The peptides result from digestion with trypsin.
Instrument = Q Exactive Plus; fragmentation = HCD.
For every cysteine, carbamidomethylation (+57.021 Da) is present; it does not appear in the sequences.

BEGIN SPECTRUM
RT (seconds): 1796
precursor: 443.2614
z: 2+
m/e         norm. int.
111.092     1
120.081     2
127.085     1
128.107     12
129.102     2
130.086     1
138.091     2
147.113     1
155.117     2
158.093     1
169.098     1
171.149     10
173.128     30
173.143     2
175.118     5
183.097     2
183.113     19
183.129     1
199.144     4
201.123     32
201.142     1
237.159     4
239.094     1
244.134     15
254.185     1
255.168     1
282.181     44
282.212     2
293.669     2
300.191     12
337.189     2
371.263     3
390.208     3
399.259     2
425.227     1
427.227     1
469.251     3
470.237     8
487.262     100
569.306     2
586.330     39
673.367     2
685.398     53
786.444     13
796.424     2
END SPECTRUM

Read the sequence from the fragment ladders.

In neutral form, the 2+ precursor at m/z 443.2614 has a mass of 884.508 Da.

y series, read from the C-terminus, beginning at water plus a proton (19.018):
y1 175.118: +156.100 = R
y3 390.208: +215.090 = a gap consistent with N + T, or Q + S
y4 487.262: +97.054 = P
y5 586.330: +99.068 = V
y6 685.398: +99.068 = V
y7 786.444: +101.046 = T
From the final y ion to the full peptide (MH+): 99.07 = V

b ladder, read from the N-terminal end, beginning with a proton (1.007):
b2 201.123: +200.116 = a gap consistent with L/I + S, or T + V
b3 300.191: +99.068 = V
b4 399.259: +99.068 = V

Partial sequence: VTVVP(215.090 Da)R.

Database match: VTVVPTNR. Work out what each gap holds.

Gap 215.090 -> TN (215.091)
Total: 884.508 Da calculated, 884.508 Da from the precursor.

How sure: 99%
Explained peaks: y4+ at 487.262, y6+ at 685.398, b3-H2O+ at 282.181, y5+ at 586.330, b2+ at 201.123, a2+ at 173.128, b2-H2O+ at 183.113, y4++ at 244.134, y7+ at 786.444, b3+ at 300.191, int. VV-CO at 171.149, y4-NH3+ at 470.237, y1+ at 175.118, int. VV at 199.144, a4+ at 371.263, y3+ at 390.208, y4-H2O+ at 469.251, y5++ at 293.669, y5-NH3+ at 569.306, b4+ at 399.259, y1-NH3+ at 158.093